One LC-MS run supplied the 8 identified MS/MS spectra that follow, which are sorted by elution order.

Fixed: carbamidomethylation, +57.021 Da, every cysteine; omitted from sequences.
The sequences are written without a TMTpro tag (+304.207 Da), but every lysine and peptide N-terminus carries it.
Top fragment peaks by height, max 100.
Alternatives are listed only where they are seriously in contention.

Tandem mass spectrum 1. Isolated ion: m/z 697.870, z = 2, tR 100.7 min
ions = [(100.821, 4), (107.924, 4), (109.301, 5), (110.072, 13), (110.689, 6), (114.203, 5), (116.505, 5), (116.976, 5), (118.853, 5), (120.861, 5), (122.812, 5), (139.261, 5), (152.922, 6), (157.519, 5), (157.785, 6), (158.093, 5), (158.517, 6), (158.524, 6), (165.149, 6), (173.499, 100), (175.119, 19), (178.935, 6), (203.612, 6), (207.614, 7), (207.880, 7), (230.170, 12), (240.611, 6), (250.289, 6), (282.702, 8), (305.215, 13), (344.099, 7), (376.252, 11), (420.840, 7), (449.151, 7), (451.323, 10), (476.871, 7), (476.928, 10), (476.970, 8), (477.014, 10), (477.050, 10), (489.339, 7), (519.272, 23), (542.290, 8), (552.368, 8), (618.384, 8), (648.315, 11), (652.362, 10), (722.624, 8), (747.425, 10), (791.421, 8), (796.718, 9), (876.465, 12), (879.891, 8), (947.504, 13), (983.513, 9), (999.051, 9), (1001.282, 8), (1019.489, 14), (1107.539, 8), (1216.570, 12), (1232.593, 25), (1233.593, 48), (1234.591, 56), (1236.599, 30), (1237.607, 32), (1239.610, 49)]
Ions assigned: y1 at 175.119; y4 at 519.272; y5 at 648.315; y8 at 1019.489; b1 at 376.252; b2 at 489.339; b3 at 618.384; b4 at 747.425; b5 at 876.465; b6 at 947.504; b7 at 1107.539; y1-NH3 at 158.093; cleaved tag at 305.215
Sequence: ALEEEACLR, 0.99
Modifications: only the fixed ones | Chemical formula: C52[13C]7H100N14[15N]2O20S | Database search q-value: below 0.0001 | Residues whose order the peaks leave open: none

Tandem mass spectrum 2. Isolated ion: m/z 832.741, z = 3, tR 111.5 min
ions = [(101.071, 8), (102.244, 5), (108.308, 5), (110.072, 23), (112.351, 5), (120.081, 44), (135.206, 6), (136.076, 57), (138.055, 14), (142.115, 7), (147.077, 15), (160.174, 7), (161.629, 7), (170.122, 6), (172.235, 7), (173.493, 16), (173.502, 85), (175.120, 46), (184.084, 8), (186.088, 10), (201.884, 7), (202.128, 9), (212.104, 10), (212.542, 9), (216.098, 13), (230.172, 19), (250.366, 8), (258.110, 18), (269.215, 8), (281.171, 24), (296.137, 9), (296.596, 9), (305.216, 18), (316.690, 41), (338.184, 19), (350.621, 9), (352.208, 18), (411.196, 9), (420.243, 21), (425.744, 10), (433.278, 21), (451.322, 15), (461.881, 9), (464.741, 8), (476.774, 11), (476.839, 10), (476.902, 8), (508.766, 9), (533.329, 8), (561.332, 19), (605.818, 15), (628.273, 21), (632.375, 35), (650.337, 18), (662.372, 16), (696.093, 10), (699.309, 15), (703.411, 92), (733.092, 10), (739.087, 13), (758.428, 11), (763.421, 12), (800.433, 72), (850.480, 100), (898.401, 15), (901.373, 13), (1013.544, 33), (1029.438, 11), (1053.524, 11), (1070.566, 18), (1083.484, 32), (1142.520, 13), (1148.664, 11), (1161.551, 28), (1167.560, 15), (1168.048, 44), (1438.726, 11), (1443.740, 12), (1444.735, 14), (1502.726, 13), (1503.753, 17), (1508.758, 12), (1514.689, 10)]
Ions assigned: y1 at 147.077; y5 at 628.273; y6 at 699.309; y8 at 898.401; y10 at 1083.484; b1 at 433.278; b2 at 561.332; b3 at 632.375; b4 at 703.411; b5 at 850.480; b6 at 1013.544; b7 at 1070.566; y2-H2O at 258.110; internal AHS at 296.137; immonium Q at 101.071; immonium H at 110.072; immonium F at 120.081; immonium Y at 136.076; cleaved tag at 305.216
Sequence: QQAAFYGQTLGQAQAHSQEQ with an M+1 precursor, 0.90
Modifications: only the fixed ones | Chemical formula: C101[13C]7H164N30[15N]2O36 | Residues whose order the peaks leave open: Q8-L10, G11-Q12, A13-Q14, H16-E19

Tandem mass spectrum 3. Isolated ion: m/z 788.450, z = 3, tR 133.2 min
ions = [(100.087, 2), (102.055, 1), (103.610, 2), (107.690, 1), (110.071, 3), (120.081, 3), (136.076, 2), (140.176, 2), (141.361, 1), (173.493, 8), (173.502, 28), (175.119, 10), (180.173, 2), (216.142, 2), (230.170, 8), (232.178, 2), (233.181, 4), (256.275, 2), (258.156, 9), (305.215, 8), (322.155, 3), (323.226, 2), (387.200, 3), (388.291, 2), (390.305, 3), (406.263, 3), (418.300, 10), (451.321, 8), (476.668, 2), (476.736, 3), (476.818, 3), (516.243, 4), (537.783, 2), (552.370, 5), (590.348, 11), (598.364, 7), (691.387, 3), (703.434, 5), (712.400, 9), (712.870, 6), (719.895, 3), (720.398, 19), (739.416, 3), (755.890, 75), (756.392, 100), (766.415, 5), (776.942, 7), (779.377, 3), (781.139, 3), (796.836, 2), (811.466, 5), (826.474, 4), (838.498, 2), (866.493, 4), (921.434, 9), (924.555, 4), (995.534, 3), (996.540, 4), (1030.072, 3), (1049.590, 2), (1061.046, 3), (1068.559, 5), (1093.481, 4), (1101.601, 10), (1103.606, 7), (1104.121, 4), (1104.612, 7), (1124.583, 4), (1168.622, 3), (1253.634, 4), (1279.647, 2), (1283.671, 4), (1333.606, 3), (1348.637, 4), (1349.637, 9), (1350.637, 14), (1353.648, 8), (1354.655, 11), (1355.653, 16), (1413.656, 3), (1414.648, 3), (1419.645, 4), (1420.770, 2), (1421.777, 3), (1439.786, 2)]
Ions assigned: y1 at 451.321; y2 at 552.370; y3 at 712.400; y4 at 811.466; y5 at 924.555; y7 at 1168.622; b1 at 406.263; b5 2+ at 598.364; b7 at 1439.786; b7 2+ at 720.398; b8 2+ at 776.942; b9 2+ at 826.474; b7-H2O at 1421.777; immonium E at 102.055; cleaved tag at 305.215
Sequence: TLKEDEDIVCTK, 0.90
Modifications: only the fixed ones | Chemical formula: C84[13C]21H178N18[15N]6O33S | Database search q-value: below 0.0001 | Residues whose order the peaks leave open: L2-D5, E6-D7

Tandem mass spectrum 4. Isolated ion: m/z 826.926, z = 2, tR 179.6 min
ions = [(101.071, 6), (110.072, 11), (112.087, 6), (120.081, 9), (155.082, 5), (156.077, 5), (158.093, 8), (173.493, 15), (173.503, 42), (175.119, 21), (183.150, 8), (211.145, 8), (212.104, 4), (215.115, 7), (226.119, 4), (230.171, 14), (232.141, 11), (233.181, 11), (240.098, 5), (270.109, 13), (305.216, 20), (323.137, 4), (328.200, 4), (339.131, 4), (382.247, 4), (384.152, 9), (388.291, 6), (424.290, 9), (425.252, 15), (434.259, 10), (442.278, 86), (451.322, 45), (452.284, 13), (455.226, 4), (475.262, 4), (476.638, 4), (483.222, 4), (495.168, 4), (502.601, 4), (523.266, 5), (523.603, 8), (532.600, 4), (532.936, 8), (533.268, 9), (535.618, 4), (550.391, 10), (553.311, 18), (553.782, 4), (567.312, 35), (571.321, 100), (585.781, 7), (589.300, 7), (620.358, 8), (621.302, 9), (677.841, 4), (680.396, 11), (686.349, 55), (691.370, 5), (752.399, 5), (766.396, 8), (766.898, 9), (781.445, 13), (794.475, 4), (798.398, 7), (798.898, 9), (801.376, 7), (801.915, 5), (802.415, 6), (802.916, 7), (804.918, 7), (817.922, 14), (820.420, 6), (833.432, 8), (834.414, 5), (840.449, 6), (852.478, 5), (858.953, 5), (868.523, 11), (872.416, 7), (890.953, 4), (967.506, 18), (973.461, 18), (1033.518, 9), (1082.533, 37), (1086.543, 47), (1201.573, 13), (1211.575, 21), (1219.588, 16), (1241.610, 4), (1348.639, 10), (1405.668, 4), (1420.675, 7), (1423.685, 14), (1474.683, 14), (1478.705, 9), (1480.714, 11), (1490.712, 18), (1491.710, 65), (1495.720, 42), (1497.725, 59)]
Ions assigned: y1 at 175.119; y2 at 232.141; y7 at 833.432; y9 at 1033.518; y10 at 1219.588; b1 at 434.259; b3 at 691.370; b4 at 820.420; y1-NH3 at 158.093; y2-NH3 at 215.115; y10-H2O at 1201.573; b4-H2O at 802.415; p-H2O 2+ at 817.922; immonium Q at 101.071; immonium R-NH3 at 112.087; cleaved tag at 305.216
Sequence: EWAEQLTQMGR, 0.90
Modifications: only the fixed ones | Chemical formula: C65[13C]7H114N18[15N]2O22S | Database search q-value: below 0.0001 | Residues whose order the peaks leave open: Q5-M9

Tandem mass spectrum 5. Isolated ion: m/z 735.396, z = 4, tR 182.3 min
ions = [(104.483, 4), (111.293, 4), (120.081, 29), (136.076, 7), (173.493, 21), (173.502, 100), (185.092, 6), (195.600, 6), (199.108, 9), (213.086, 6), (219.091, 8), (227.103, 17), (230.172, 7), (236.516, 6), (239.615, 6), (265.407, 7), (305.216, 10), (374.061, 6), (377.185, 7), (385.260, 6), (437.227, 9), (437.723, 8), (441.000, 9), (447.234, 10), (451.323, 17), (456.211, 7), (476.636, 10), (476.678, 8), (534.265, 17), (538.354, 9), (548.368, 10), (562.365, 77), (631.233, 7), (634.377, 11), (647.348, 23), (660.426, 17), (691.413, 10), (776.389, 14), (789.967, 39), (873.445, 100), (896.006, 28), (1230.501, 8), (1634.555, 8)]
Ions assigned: y5 at 447.234; y6 at 534.265; y7 at 647.348; y8 at 776.389; y9 at 873.445; y9 2+ at 437.227; b4 at 691.413; b5 2+ at 562.365; b7 2+ at 660.426; b10 2+ at 789.967; b12 2+ at 896.006; internal DP-CO at 185.092; internal PE-CO at 199.108; internal DP at 213.086; internal PE at 227.103; internal PVGSD at 456.211; immonium F at 120.081; cleaved tag at 305.216
Sequence: MVGVKPVGSDPDFQPELSGAGSR, 0.90
Modifications: only the fixed ones | Chemical formula: C116[13C]14H210N30[15N]4O40S | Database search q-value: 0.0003 | Residues whose order the peaks leave open: M1-V4, P6-V7, G8-D10, P11-D12, F13-Q14, G19-R23

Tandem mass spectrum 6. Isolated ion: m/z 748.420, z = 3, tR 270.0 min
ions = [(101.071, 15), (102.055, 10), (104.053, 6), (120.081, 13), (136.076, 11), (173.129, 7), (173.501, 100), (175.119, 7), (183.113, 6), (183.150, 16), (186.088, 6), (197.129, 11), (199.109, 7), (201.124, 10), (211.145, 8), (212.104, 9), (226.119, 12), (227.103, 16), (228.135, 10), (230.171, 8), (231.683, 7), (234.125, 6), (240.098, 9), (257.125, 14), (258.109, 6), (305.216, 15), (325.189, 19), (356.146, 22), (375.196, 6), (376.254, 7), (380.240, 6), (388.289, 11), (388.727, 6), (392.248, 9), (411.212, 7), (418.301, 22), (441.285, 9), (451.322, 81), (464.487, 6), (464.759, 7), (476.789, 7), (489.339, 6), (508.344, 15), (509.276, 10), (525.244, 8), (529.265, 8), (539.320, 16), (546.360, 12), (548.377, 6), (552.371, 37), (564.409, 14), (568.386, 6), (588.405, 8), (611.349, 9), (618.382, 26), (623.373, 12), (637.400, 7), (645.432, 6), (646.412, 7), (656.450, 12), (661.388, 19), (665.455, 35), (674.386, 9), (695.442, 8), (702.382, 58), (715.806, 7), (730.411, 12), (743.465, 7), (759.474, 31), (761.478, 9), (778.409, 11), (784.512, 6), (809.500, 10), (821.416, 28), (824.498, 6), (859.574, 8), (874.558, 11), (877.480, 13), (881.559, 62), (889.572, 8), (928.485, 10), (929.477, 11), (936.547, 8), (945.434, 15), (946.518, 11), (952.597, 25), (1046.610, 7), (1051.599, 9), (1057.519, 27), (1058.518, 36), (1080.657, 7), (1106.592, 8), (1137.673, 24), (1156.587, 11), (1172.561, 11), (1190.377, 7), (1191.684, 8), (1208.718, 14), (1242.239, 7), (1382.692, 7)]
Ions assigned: y1 at 175.119; y6 at 656.450; y7 at 784.512; y8 at 881.559; y8 2+ at 441.285; y9 at 952.597; y10 at 1080.657; y11 at 1137.673; y12 at 1208.718; b1 at 418.301; b2 at 546.360; b3 at 661.388; b4 at 821.416; b7 at 1106.592; y5-NH3 at 568.386; y12-NH3 at 1191.684; immonium Q at 101.071; cleaved tag at 305.216
Sequence: IQDCLTAGQAPQALALLR, 0.99
Modifications: only the fixed ones | Chemical formula: C91[13C]7H168N26[15N]2O29S | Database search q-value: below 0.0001 | Residues whose order the peaks leave open: L5-T6, A13-L17
Likely co-fragmented peptide: SFYPEEVSSM(ox)VLTK, charge 3, m/z 747.74; its peaks: y1 at 451.322; b2 at 539.320; y2 at 552.371; y3 at 665.455; b3 at 702.382; b5 at 928.485; b6 at 1057.519; b7 at 1156.587

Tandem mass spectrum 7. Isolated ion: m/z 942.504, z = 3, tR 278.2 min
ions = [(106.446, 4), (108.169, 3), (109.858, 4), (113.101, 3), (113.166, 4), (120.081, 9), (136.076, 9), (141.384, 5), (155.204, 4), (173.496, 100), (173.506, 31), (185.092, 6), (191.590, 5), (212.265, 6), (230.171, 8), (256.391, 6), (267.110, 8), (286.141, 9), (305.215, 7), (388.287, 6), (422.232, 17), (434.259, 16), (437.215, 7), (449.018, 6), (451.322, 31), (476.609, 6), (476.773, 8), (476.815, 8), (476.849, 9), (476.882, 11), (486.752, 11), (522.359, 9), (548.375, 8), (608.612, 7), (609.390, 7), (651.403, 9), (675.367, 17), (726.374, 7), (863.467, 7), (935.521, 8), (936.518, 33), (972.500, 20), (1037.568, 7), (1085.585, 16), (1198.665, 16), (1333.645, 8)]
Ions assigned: y1 at 451.322; y3 at 726.374; y5 at 936.518; y6 at 1037.568; b1 at 434.259; b4 at 675.367; b7 at 972.500; b8 at 1085.585; b9 at 1198.665; internal PST at 286.141; immonium F at 120.081; cleaved tag at 305.215
Sequence: EPSGPAELIPSTSFATPLCDK, 0.90
Modifications: only the fixed ones | Chemical formula: C113[13C]14H203N25[15N]4O40S | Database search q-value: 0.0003 | Residues whose order the peaks leave open: P2-G4, P5-E7, P10-A15, P17-L18, C19-D20

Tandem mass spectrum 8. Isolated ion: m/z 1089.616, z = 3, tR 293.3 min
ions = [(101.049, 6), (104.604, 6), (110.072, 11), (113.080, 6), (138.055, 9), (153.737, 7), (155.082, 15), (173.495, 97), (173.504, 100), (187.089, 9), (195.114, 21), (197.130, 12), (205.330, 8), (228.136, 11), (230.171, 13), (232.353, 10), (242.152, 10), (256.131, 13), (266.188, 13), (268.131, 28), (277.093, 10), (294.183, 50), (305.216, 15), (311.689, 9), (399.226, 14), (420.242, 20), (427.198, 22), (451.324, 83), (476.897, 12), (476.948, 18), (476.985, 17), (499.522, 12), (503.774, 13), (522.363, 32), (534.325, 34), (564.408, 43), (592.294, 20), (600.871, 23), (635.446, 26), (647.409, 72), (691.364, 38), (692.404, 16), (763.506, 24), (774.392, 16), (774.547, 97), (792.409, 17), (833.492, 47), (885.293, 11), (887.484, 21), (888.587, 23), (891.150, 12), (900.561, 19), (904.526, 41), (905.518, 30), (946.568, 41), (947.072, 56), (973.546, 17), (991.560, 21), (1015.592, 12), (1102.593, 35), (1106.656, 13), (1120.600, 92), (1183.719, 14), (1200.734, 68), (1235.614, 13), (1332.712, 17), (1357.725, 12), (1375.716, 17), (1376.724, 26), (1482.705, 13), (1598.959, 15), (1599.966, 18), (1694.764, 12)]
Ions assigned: y1 at 451.324; y2 at 564.408; y4 at 774.547; y5 at 888.587; y8 at 1200.734; y8 2+ at 600.871; y12 at 1598.959; y15 2+ at 946.568; b2 at 534.325; b3 at 647.409; b4 at 833.492; b5 at 904.526; b6 at 991.560; b7 at 1120.600; b10 at 1375.716; y8-NH3 at 1183.719; b6-H2O at 973.546; b7-H2O at 1102.593; b10-H2O at 1357.725; internal PG at 155.082; internal PP at 195.114; internal PV at 197.130; internal QL at 242.152; internal PGT at 256.131; internal PPV at 294.183; internal PTSL at 399.226; internal PSQN at 427.198; cleaved tag at 305.216; y15 2+ isotope at 947.072; b10 isotope at 1376.724; y12 isotope at 1599.966
Sequence: TQLWASEPGTPPVPTSLPSQNPILK, 0.99
Modifications: only the fixed ones | Chemical formula: C137[13C]14H242N32[15N]4O43 | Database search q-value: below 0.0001 | Residues whose order the peaks leave open: T1-Q2, P8-T10, P11-V13, P14-L17, P18-Q20, P22-I23
Likely co-fragmented peptide: DGDVTITNDGATILSMMDVDHQIAK, charge 3, m/z 1090.23; its peaks: y2 at 522.363; b3 at 592.294; y3 at 635.446; b4 at 691.364; y4 at 763.506; b5 at 792.409; y5 at 900.561; y6 at 1015.592; b9 at 1235.614

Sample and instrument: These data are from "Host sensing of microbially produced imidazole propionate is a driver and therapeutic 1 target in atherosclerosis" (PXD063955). organism=Mus musculus. Cleaved with trypsin. Instrument and fragmentation method: Orbitrap Fusion, HCD.